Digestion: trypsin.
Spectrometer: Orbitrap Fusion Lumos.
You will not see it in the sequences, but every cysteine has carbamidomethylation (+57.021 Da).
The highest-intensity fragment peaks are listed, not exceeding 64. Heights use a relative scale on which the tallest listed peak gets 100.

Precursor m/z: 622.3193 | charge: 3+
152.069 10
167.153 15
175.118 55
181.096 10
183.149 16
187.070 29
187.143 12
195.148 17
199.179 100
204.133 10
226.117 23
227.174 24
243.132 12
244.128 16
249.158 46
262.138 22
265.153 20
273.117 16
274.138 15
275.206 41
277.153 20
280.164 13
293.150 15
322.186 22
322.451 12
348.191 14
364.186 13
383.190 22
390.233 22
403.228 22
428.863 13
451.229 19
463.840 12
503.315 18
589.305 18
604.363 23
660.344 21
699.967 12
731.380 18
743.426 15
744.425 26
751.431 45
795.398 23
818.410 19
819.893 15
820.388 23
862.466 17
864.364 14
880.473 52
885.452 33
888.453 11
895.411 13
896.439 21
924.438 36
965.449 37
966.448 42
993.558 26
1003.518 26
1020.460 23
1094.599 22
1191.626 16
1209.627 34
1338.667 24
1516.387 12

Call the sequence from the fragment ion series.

Taking the precursor at m/z 622.3193 with its charge of 3+, we get a neutral mass of 1863.936 Da.

The y ions, taken from the C-terminus, build up from water plus a proton (19.018):
y2 275.206: +256.188 = a gap consistent with K + K
y3 390.233: +115.027 = D
y4 503.315: +113.082 = L/I
y5 604.363: +101.048 = T
y6 751.431: +147.068 = F
y7 880.473: +129.042 = E
y8 993.558: +113.085 = L/I
y9 1094.599: +101.041 = T
y10 1209.627: +115.028 = D
y11 1338.667: +129.040 = E
Gap from the last y ion to MH+: 526.28 = residues not identified by this step

These steps get as far as (526.28 Da)EDTLEFTLD(256.188 Da), leaving the gaps open. Mass does not tell L from I, so L stands for either.

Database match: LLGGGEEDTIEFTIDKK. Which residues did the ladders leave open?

Gap 526.28 -> LLGGGE (526.275)
Gap 256.188 -> KK (256.190)
The whole peptide comes to 1863.947 Da, against 1863.936 measured.

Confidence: almost certain
Fragment assignments:
275.206  y2
390.233  y3
503.315  y4
604.363  y5
751.431  y6
880.473  y7
993.558  y8
1094.599  y9
1209.627  y10
1338.667  y11
819.893  y15²⁺
227.174  b2
862.466  y7-H2O
1191.626  y10-H2O
199.179  a2
820.388  y15²⁺+i